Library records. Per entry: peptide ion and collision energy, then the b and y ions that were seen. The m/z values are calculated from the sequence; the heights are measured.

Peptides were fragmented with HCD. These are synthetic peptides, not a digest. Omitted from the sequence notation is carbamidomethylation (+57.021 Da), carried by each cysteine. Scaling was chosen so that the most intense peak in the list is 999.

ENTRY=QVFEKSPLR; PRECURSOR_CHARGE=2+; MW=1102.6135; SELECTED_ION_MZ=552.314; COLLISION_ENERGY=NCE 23
      m/z      Int. annotation
=============================
  175.119       177        y1
  228.134       432        b2
  375.203       117        b3
  385.256       144        y3
  438.751       444      y7++
  472.288       414        y4
  488.285       139      y8++
  504.245       116        b4
  600.383       329        y5
  632.340        72        b5
  719.372        48        b6
  729.425       231        y6
  876.494       999        y7
  929.509        62        b8
$$$$

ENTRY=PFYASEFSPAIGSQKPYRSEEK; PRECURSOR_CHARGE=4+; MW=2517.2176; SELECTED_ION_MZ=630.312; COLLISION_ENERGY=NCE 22
      m/z      Int. annotation
=============================
  147.113        14        y1
  245.128       135        b2
  276.155        56        y2
  408.192        50        b3
  436.890        14    y11+++
  474.584        27    y12+++
  479.229        50        b4
  530.614       999    y14+++
  559.625       213    y15+++
  566.261        29        b5
  608.648        79    y16+++
  626.320       297     y10++
  651.662        14    y17+++
  654.831       367     y11++
  680.673        69    y18+++
  695.304       150        b6
  704.352        53    y19+++
  711.373       181     y12++
  746.891       110     y13++
  748.364        54    b20+++
  758.706       155    y20+++
  791.378        10    b21+++
  795.418       594     y14++
  807.729        20    y21+++
  838.934        99     y15++
  842.372       127        b7
  912.468        39     y16++
  929.404       106        b8
 1020.505        22     y18++
 1097.494        43       b10
$$$$

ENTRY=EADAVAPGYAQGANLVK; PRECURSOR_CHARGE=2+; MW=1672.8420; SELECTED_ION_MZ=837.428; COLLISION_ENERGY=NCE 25
      m/z      Int. annotation
=============================
  147.113        13        y1
  201.087        20        b2
  246.181        11        y2
  316.114        61        b3
  359.265         4        y3
  387.151       197        b4
  473.308        11        y4
  486.219       211        b5
  544.345         5        y5
  557.257       203        b6
  559.304       125     y11++
  594.822       112     y12++
  601.367        26        y6
  644.356         4     y13++
  654.309         5        b7
  711.331         3        b8
  729.425        25        y7
  737.388         3     y15++
  800.462        51        y8
  874.394        10        b9
  945.431         6       b10
  963.526        20        y9
 1020.547        46       y10
 1117.600       999       y11
 1188.637       443       y12
 1201.548         3       b13
 1287.706        64       y13
 1358.743         8       y14
 1473.770         4       y15
 1527.744         4       b16
$$$$

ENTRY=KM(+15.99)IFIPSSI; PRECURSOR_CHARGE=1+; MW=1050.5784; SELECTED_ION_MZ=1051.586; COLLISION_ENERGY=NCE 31
      m/z      Int. annotation
=============================
  219.134        20        y2
  276.138       160        b2
  306.166        12        y3
  389.222       243        b3
  403.219       392        y4
  516.303       133        y5
  536.290       473        b4
  649.374       999        b5
  746.427        31        b6
  833.459        33        b7
  920.491        31        b8
$$$$

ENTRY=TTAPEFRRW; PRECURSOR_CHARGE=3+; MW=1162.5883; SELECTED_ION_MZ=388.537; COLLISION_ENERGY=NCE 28
      m/z      Int. annotation
=============================
  203.103        68        b2
  205.097        23        y1
  332.688       127      y4++
  361.198         9        y2
  397.209        14      y5++
  445.735       474      y6++
  481.254       999      y7++
  531.778       685      y8++
$$$$

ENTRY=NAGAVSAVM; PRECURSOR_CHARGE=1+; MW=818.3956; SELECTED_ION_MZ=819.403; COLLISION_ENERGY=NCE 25
      m/z      Int. annotation
=============================
  186.087        88        b2
  243.109       174        b3
  249.127        57        y2
  314.146       999        b4
  320.164        14        y3
  407.196        88        y4
  413.214       584        b5
  500.246       255        b6
  506.264        94        y5
  571.283       634        b7
  577.301        16        y6
  634.323        39        y7
  670.352       574        b8
  705.360        13        y8
$$$$

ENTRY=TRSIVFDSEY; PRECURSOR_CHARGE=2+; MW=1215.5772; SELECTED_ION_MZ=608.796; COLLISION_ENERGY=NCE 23
      m/z      Int. annotation
=============================
  182.081       761        y1
  311.124        99        y2
  398.156        73        y3
  410.222        50      b7++
  453.738       120      b8++
  458.272       120        b4
  513.183        64        y4
  518.259       135      b9++
  557.341       468        b5
  660.251       147        y5
  704.409       299        b6
  759.320        27        y6
  819.436       363        b7
  906.468       406        b8
 1035.510       999        b9
$$$$

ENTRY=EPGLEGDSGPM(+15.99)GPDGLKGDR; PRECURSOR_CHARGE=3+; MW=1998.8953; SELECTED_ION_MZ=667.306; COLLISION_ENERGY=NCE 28
      m/z      Int. annotation
=============================
  175.119        69        y1
  227.103        23        b2
  284.124        14        b3
  290.146        12        y2
  323.188        36      y6++
  347.167        60        y3
  397.208        17        b4
  429.227        27      y8++
  457.738        70      y9++
  475.262        26        y4
  526.251        17        b5
  579.782       120     y11++
  608.293       144     y12++
  645.368        68        y6
  651.809       268     y13++
  709.322       133     y14++
  737.833       999     y15++
  802.354       473     y16++
  842.353        15        b9
  857.448        47        y8
  858.896        31     y17++
  887.407        95     y18++
  914.469        84        y9
$$$$

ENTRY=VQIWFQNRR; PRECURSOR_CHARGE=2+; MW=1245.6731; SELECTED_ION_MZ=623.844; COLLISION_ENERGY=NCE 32
      m/z      Int. annotation
=============================
  175.119       268        y1
  228.134       999        b2
  287.164         8      y4++
  331.220        23        y2
  341.218       206        b3
  360.699        22      y5++
  453.738       116      y6++
  510.280       198      y7++
  527.298        49        b4
  573.322        39        y4
  574.310       177      y8++
  674.366        19        b5
  720.390        83        y5
  802.425         6        b6
  906.469       108        y6
  916.468         6        b7
 1019.553        82        y7
 1072.569        72        b8
 1147.612         9        y8
$$$$

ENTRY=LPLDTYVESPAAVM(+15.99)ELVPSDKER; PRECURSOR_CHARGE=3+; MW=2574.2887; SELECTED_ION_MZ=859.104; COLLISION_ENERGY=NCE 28
      m/z      Int. annotation
=============================
  175.119        45        y1
  211.144       152        b2
  304.162        14        y2
  324.228        54        b3
  366.188       130      y6++
  415.722        37      y7++
  432.257        79        y3
  439.255       109        b4
  472.264        17      y8++
  536.785        19      y9++
  540.303        68        b5
  547.283        13        y4
  610.303        76     y10++
  634.315        29        y5
  659.837        55     y11++
  695.356        45     y12++
  703.366        79        b6
  731.368       999        y6
  779.401       127     y14++
  802.435        74        b7
  822.917       132     y15++
  830.437       267        y7
  887.438       148     y16++
  931.477        93        b8
  936.972       157     y17++
  943.521       122        y8
 1018.504       187     y18++
 1018.509       187        b9
 1069.028        63     y19++
 1072.563       112        y9
 1126.541       109     y20++
 1183.083        83     y21++
 1186.599        70       b11
 1219.599       114       y10
 1257.636       113       b12
 1318.667        31       y11
 1356.705        87       b13
 1389.704        15       y12
 1460.741        10       y13
 1557.794        14       y14
 1632.783        11       b15
$$$$

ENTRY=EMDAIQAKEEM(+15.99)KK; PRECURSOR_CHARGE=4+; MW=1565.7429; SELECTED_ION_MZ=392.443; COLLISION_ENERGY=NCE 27
      m/z      Int. annotation
=============================
  147.113       318        y1
  275.208        73        y2
  374.206       202     y9+++
  397.885       163    y10+++
  404.715       170      y6++
  422.243        71        y3
  440.234       488      y7++
  504.263       810      y8++
  551.286        72        y4
  560.805       999      y9++
  596.324       159     y10++
  653.837       220     y11++
  680.328       180        y5
  808.423        91        y6
  879.460       120        y7
$$$$